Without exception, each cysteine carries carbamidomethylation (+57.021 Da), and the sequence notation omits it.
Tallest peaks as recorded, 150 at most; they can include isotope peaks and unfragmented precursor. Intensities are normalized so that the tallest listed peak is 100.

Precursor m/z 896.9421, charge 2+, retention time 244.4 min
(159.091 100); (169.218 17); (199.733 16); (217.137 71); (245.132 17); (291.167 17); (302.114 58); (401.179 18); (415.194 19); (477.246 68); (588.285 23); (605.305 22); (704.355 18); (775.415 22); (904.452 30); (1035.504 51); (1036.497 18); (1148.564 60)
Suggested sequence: MLWDVLMEAVQWSGK - 99%
Modifications: none
Calculated mass: 1791.8688 Da
Error: +0.5 ppm
Residues whose order the peaks leave open: M1-L2, W3-M7, A9-V10, S13-K15
Peak annotations: 159.091 = imm(W), 217.137 = a2+, 245.132 = b2+, 291.167 = y3+, 302.114 = int. WD, 477.246 = y4+, 605.305 = y5+, 775.415 = y7+, 904.452 = y8+

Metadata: Proteins were subjected to digestion with trypsin. For these measurements the instrument was Q Exactive.